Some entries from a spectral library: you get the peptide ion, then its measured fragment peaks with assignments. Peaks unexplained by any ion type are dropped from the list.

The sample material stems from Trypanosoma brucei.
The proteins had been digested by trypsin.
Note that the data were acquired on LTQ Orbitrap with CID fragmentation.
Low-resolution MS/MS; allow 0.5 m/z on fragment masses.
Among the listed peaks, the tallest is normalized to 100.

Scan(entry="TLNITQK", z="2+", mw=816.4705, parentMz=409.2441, peaks=[
    (603.36, 100, "y5"),
    (187.08, 39, "a2"),
    (604.49, 25, "y5 M+1"),
    (215.12, 23, "b2"),
    (400.13, 17, "precursor-H2O^2+"),
    (376.20, 10, "y3"),
    (358.76, 6, "y6^2+"),
    (489.43, 5, "y4"),
    (586.28, 5, "y5-NH3"),
    (442.21, 3, "b4"),
    (443.20, 1, "b4 M+1")
])
Probability: 99%

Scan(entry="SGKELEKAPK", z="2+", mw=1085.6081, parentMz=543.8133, peaks=[
    (534.76, 100, "precursor-H2O^2+"),
    (843.45, 30, "b8"),
    (244.18, 28, "y2"),
    (825.47, 26, "b8-H2O"),
    (685.47, 25, "y6"),
    (226.23, 22, "y2-H2O"),
    (796.42, 21, "y7-H2O"),
    (443.32, 21, "y4"),
    (844.46, 20, "b8 M+1"),
    (814.56, 19, "y7"),
    (500.65, 18, "y9^2+"),
    (772.41, 18, "b7"),
    (644.42, 17, "b6"),
    (402.25, 14, "b4"),
    (472.02, 12, "y8^2+"),
    (315.22, 10, "y3"),
    (384.17, 9, "b4-H2O"),
    (572.49, 9, "y5"),
    (444.27, 7, "y4 M+1"),
    (773.35, 7, "b7 M+1"),
    (425.40, 7, "y4-H2O")
])
Probability: 99%

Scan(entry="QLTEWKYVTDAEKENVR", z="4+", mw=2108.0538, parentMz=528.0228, peaks=[
    (546.86, 100, "y13^3+"),
    (662.58, 74, "y11^2+"),
    (623.72, 53, "y15^3+ or b10-H2O^2+"),
    (423.29, 38, "y7^2+"),
    (454.24, 33, "b4-H2O"),
    (580.97, 30, "y10^2+"),
    (442.25, 20, "y11^3+"),
    (517.26, 18, "y4"),
    (484.84, 17, "y12^3+"),
    (480.96, 8, "y8^2+"),
    (768.35, 7, "b6-H2O"),
    (645.37, 6, "y5"),
    (932.47, 5, "b7-NH3"),
    (726.40, 3, "y12^2+"),
    (933.47, 2, "b7-NH3 M+1")
])
Probability: 99%

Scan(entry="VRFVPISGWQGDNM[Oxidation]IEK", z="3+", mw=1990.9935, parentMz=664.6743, peaks=[
    (822.37, 100, "y7"),
    (923.81, 99, "b16^2+"),
    (586.01, 95, "b10^2+"),
    (522.08, 46, "b9^2+"),
    (502.31, 31, "b4"),
    (856.53, 23, "b8"),
    (568.97, 23, "y9^2+"),
    (823.38, 23, "y7 M+1"),
    (712.45, 16, "b6"),
    (614.56, 15, "b11^2+"),
    (466.83, 14, "y8-H2O^2+"),
    (950.38, 14, "y8"),
    (640.83, 13, "y11^2+"),
    (799.47, 13, "b7"),
    (857.60, 12, "b8 M+1"),
    (597.33, 10, "y10^2+"),
    (858.89, 10, "b15^2+"),
    (475.79, 9, "y8^2+"),
    (729.14, 9, "b13^2+"),
    (713.54, 7, "b6 M+1"),
    (951.53, 6, "y8 M+1"),
    (411.77, 6, "y7^2+"),
    (1042.66, 6, "b9"),
    (503.42, 6, "b4 M+1"),
    (800.44, 4, "b7 M+1")
])
Probability: 99%

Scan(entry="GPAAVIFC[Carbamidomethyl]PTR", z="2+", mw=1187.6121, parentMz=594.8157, peaks=[
    (793.40, 100, "y6"),
    (680.31, 62, "y5"),
    (533.34, 51, "y4"),
    (396.25, 43, "b5"),
    (509.21, 43, "b6"),
    (892.52, 33, "y7"),
    (681.36, 32, "y5 M+1"),
    (794.38, 30, "y6 M+1"),
    (373.27, 20, "y3"),
    (656.45, 16, "b7"),
    (893.50, 15, "y7 M+1"),
    (816.34, 15, "b8"),
    (534.34, 11, "y4 M+1"),
    (297.17, 11, "b4"),
    (963.51, 10, "y8"),
    (510.28, 9, "b6 M+1"),
    (1014.65, 7, "b10"),
    (964.50, 5, "y8 M+1"),
    (378.17, 5, "b5-H2O"),
    (374.20, 5, "y3 M+1"),
    (269.24, 3, "a4")
])
Probability: 99%